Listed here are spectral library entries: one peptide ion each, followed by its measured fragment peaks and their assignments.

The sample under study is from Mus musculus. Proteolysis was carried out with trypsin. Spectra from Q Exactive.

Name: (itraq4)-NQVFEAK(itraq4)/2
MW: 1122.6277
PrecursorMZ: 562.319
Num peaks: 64
120.081 5 F immonium
145.108 31 whole tag
158.092 3
162.135 4
175.119 17
200.140 3 int. QV-CO
226.082 4
228.135 3 int. QV
228.182 7
231.157 9 a1
243.109 17
259.152 41 b1
272.135 4
276.179 6
277.118 5 int. FE
291.215 65 y1
315.214 4
325.150 3
342.177 11
359.216 13 a2
361.249 3
362.252 100 y2
385.220 4
387.211 65 b2
402.246 43
441.258 6
458.284 16 a3
462.324 3
469.252 4 b3-NH3
471.268 3
473.284 18 y3-H2O
478.278 3
486.279 40 b3
491.295 35 y3
506.274 3
517.273 7
553.811 8 prec-NH3++
556.322 5
602.343 3
605.353 5 a4
620.355 3 y4-H2O
633.348 13 b4
637.360 3
638.363 87 y4
639.299 3
648.348 5
722.349 15
737.432 34 y5
762.391 14 b5
768.340 6
833.429 4 b6
835.433 3
847.481 5 y6-H2O
848.465 14 y6-NH3
865.491 15 y6
882.432 4
935.456 4
944.498 6
961.489 4
962.513 11
978.542 3
979.517 53
990.503 5
991.505 6
Assignment confidence: near certain, 99%

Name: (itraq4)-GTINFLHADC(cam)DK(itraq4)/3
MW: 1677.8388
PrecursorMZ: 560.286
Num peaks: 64
110.071 78 H immonium
120.081 29 F immonium
136.076 5
145.108 12 whole tag
166.061 3
175.119 4
181.108 5 int. HA-CO
194.637 3
202.128 4 b1
209.103 11 int. HA
228.182 5
232.141 6
234.123 3
250.118 3
251.150 4 int. LH
259.151 5
275.183 3 a2
289.210 3
291.214 55 y1
303.178 12 b2
306.120 3
324.130 5 int. HAD
356.715 14
372.236 5
388.268 8 a3
406.241 9 y2
416.262 20 b3
445.201 24 y6++
464.262 8 b7++
502.310 6 a4
512.295 3 b4-H2O
528.302 6
530.305 100 b4
533.341 3
546.299 3
557.292 3 b9++
566.272 42 y3
599.188 8
608.280 7
617.197 4
649.379 36 a5
659.370 3
664.271 3 y4-NH3
675.372 6
677.374 88 b5
679.294 3
681.299 37 y4
709.848 3
712.423 3
734.329 3 y5-H2O
739.320 3
745.298 3
745.438 3
750.333 3
752.337 64 y5
762.464 8 a6
766.869 5
767.876 7
790.458 32 b6
827.448 4
889.395 25 y6
911.390 7
912.391 8
1002.480 3 y7
Assignment confidence: near certain, 99%

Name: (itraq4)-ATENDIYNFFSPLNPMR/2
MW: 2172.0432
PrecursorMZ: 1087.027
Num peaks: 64
110.071 9
120.081 20 F immonium
136.076 27 Y immonium
145.108 27 whole tag
149.614 8
149.647 8
155.081 6
159.092 12
169.134 15
173.128 8
175.119 29 y1
178.209 9
183.149 10 int. PL-CO
188.151 16 a1
197.128 12
211.144 7 int. PL
216.146 23 b1
217.133 11
228.183 7
232.141 6
244.092 6 int. EN
278.113 6 int. YN
291.215 46
317.193 11 b2
325.186 15 int. PLN
348.236 19
360.154 7
379.210 14
386.185 21 y3-NH3
388.267 18
402.245 6
403.211 16 y3
418.242 9 a3
419.274 16
446.235 22 b3
450.283 7
478.277 14
489.259 8
500.228 12 y4-NH3
517.255 8 y4
529.312 8
532.286 6 a4
533.315 9
560.279 18 b4
586.315 8
605.352 7
606.337 18
658.279 11 b5-NH3
675.306 100 b5
720.382 23
727.392 21 y6
733.410 7
788.391 18 b6
814.423 19 y7
883.444 13
919.487 8
961.493 9 y8
962.495 10 y8 iso1
1066.495 6
1108.560 9 y9
1222.604 15 y10
1385.653 13
1386.675 13
1498.741 9 y12
Assignment confidence: near certain, 99%

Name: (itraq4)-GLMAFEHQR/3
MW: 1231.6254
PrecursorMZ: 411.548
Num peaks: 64
102.055 12 E immonium
104.053 11 M immonium
110.071 41 H immonium
112.087 3 R-NH3 immonium
120.081 100 F immonium
143.118 4
145.108 4 whole tag
155.093 5
158.092 6 y1-NH3
163.120 4
174.135 5 a1
175.119 42 y1
191.118 3
202.130 22 b1
203.103 3
220.622 19 y3++
221.103 11
225.134 3
226.119 3
248.114 3
249.098 19 int. EH-H2O
249.121 3
252.098 3
266.125 11 int. HQ
267.109 10 int. EH
268.140 7
269.124 5
276.137 4 y4-H2O++
284.135 3
285.167 4 y2-H2O
286.151 20 y2-NH3
287.220 27 a2
291.215 5
303.177 38 y2
313.214 3
314.213 3
315.215 81 b2
345.167 3
358.257 6
370.257 6
377.156 5 int. EHQ-H2O
379.238 3
388.173 4
395.167 4 int. EHQ
405.198 6
406.182 3
414.177 4 int. FEH
418.260 32 a3
423.209 10 y3-NH3
440.236 48 y3
444.251 4
446.255 87 b3
489.298 9 a4
515.289 2
517.293 55 b4
534.240 3
551.269 13 y4-H2O
552.259 3
569.279 30 y4
636.366 4 a5
664.360 3 b5
716.348 13 y5
787.385 7 y6
918.425 2 y7
Assignment confidence: near certain, 99%